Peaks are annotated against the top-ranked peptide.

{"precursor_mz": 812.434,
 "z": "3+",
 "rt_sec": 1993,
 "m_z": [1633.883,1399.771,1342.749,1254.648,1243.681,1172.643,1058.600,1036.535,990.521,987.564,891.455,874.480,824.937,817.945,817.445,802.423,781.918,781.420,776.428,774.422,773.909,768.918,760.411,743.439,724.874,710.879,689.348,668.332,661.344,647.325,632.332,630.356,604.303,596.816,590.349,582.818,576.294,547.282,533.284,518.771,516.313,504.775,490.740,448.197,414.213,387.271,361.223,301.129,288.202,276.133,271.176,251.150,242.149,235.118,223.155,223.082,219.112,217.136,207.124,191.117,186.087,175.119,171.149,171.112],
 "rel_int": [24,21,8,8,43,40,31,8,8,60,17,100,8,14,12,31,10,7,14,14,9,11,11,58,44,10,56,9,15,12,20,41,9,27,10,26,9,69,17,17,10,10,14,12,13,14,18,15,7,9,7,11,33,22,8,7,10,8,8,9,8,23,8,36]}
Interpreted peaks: 874.480 (y7) | 547.282 (b10^2+) | 987.564 (y8) | 743.439 (y6) | 724.874 (b14^2+) | 1243.681 (y11) | 630.356 (y5) | 1172.643 (y10) | 171.112 (b2) | 242.149 (b3) | 802.423 (b7) | 1058.600 (y9) | 596.816 (b11^2+) | 1633.883 (y15) | 175.119 (y1) | 235.118 (int. PH) | 1399.771 (y13) | 632.332 (b12^2+) | 518.771 (b9^2+) | 301.129 (int. YH) | 387.271 (y3) | 817.945 (y15^2+ 13C) | 414.213 (int. YHL) | 448.197 (int. FYH) | 817.445 (y15^2+) | 768.918 (y14^2+) | 251.150 (int. HL) | 760.411 (y14-17^2+) | 516.313 (y4) | 219.112 (int. AF) | 781.918 (b15^2+ 13C) | 191.117 (int. AF-28) | 276.133 (int. GAF) | 186.087 (int. AN) | 223.155 (int. HL-28) | 1036.535 (b9) | 1342.749 (y12) | 207.124 (int. PH-28) | 271.176 (y2-17) | 781.420 (b15^2+) | 288.202 (y2)
Rank 1: LGAFYHLPHGVANALMINEVIR, probability 0.90
Formula: C112H175N31O28S; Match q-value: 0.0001; Protein: Aldehyde-alcohol dehydrogenase (Cthe_0423, A3DCI2); Location: 736-757; Neutral mass: 2434.280 Da; Residues the ladder does not order: L1-G2, F4-L7

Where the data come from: Experimental condition: organism: SEM1b microbial consortium (Ruminiclostridium thermocellum, Coprothermobacter proteolyticus, Methanothermobacter thermautotrophicus and others); material: cells from culture; medium: spruce cellulose medium; time: 18 h. For digestion, trypsin was used. Instrument: Q Exactive (fragmentation by HCD).